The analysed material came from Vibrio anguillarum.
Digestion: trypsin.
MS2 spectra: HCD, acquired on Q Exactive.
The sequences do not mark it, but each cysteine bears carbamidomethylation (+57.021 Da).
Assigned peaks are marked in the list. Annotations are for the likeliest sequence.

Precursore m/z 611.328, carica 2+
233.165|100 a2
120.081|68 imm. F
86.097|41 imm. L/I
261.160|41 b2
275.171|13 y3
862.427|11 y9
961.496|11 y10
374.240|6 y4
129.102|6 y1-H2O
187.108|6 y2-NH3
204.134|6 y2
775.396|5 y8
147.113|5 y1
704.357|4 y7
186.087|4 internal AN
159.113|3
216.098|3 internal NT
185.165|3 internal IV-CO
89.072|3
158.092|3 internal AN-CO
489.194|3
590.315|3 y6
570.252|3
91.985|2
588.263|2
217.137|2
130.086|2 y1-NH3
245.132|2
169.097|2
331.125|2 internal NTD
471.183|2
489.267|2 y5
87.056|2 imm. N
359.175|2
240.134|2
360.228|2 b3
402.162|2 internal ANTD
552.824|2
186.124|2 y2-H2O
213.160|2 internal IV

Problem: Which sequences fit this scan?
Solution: FIVSANTDVAGK
Conf.: very high, 99%
Lower-ranked matches: none in contention

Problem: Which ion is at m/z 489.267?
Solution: Assignment for m/z 489.267: y5, i.e. the last 5 residues (DVAGK), charge 1+.

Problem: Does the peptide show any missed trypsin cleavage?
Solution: None present.